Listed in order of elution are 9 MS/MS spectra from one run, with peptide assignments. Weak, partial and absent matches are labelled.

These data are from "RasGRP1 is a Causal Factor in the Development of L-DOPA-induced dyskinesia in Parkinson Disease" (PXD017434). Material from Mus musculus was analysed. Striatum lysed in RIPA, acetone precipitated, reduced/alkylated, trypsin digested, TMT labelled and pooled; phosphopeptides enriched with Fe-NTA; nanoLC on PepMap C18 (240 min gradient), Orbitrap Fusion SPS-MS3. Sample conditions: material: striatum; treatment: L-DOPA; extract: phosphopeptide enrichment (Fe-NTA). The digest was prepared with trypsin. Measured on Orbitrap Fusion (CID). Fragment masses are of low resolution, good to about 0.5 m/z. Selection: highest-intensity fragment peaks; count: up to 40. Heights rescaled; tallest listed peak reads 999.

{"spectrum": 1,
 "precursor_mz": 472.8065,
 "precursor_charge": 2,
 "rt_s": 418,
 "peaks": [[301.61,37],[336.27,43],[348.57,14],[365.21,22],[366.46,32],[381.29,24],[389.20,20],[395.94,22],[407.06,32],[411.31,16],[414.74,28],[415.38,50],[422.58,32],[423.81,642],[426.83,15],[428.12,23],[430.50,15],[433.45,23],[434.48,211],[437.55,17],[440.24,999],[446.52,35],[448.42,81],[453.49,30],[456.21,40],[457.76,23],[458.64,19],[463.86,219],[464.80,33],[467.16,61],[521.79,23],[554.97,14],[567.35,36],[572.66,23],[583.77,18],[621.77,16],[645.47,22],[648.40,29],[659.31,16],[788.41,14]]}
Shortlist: no confident match

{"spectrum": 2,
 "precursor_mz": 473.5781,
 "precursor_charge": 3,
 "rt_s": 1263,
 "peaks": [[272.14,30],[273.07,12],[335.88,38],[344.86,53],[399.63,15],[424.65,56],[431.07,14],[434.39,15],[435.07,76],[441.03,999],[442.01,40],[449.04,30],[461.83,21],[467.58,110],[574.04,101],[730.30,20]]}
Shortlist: no confident match

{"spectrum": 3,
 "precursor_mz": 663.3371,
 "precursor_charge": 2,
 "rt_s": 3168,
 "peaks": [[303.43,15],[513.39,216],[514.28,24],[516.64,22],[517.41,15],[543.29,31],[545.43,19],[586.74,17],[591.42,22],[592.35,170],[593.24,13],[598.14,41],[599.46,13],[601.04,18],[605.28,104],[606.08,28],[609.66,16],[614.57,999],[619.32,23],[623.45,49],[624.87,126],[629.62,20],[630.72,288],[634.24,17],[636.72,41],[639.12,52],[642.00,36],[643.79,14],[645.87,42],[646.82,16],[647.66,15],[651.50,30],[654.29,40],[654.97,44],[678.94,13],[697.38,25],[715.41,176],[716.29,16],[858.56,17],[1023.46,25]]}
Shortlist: no reliable match

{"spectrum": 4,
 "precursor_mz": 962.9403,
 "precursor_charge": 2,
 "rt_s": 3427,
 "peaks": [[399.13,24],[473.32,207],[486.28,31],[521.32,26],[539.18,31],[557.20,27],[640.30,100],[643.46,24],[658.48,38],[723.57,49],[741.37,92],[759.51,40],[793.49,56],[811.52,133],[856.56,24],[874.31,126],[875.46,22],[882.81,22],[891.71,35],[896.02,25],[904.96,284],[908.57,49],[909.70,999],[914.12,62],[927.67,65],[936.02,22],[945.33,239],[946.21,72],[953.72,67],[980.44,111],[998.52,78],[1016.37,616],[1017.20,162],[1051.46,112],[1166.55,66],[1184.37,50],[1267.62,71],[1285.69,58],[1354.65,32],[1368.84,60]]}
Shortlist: {"(ac)-MAPSQLALFS(ph)VS(ph)DK(tmt)": "40%", "other": "60%"}
Fragment ions: 658.48 (y3+ +S(ph)DK(tmt)), 1184.37 (y7+), 1368.84 (y9+ +LA), 557.20 (b5+), 741.37 (b7+ +LA), 1267.62 (b11+), 473.32 (y2-H2O+), 640.30 (y3-H2O+), 1166.55 (y7-H2O+), 539.18 (b5-H2O+), 723.57 (b7-H2O+)

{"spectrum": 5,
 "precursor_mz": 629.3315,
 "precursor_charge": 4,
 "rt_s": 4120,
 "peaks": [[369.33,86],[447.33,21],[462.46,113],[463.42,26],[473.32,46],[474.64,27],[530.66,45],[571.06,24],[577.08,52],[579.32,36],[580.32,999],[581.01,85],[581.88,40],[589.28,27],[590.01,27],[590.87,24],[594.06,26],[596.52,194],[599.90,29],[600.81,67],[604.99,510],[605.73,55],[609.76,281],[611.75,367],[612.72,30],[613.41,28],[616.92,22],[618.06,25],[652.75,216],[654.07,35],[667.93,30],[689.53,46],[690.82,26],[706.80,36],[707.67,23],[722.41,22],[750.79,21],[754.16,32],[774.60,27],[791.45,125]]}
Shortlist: unassigned

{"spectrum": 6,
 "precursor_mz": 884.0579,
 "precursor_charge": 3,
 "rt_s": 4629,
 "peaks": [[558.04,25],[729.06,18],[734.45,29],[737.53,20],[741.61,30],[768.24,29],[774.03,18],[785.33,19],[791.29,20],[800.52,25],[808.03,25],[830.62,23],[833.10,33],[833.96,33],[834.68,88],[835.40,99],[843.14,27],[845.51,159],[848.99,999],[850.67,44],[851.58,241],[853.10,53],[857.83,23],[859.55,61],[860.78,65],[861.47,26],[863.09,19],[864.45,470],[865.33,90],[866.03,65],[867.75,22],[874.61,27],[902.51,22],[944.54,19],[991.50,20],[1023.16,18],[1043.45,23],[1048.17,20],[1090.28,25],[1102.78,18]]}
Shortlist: no reliable match

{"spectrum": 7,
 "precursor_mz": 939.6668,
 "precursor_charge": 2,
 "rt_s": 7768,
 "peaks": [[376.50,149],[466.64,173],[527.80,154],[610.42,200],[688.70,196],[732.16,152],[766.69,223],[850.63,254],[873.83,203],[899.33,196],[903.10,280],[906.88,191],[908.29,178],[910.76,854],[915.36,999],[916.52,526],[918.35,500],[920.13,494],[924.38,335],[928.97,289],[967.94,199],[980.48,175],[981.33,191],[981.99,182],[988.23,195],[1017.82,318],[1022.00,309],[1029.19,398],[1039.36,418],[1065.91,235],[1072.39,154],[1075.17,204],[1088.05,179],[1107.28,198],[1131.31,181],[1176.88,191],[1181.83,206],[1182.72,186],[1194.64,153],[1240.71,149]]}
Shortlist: unassigned

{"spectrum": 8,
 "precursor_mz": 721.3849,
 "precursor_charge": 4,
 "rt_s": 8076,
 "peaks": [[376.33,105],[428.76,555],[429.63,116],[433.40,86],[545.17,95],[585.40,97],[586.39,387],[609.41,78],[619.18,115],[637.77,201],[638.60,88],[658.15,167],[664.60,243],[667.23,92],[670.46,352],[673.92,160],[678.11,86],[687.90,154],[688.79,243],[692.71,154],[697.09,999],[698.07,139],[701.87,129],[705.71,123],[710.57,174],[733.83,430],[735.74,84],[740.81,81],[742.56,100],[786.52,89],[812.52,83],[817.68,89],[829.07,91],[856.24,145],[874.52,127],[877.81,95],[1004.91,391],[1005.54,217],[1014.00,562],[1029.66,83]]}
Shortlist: not identified

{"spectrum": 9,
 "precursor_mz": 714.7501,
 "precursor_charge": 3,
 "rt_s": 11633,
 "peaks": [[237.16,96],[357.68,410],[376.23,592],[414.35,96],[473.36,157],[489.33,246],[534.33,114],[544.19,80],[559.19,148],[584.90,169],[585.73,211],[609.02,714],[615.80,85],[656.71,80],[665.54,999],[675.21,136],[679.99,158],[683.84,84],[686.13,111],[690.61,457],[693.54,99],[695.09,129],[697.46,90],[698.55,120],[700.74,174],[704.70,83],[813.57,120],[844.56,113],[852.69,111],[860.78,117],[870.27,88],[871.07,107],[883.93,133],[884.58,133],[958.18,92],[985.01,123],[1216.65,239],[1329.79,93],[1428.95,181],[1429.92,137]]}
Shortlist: {"(tmt)-ALPFWNEEIVPQIK(tmt)": "99%"}
Fragment ions: 376.23 (y1+ +K(tmt)), 489.33 (y2+ +I), 357.68 (y4++ +PQ), 813.57 (y5+ +V), 414.35 (b2+ +(tmt)-AL), 844.56 (b5+ +PFW), 544.19 (b7++ +NE), 1216.65 (b8+ +E), 609.02 (b8++), 1329.79 (b9+ +I), 665.54 (b9++), 1428.95 (b10+ +V), 883.93 (b13++ +PQI), 697.46 (y4-NH3+), 1429.92 (b10+ isotope)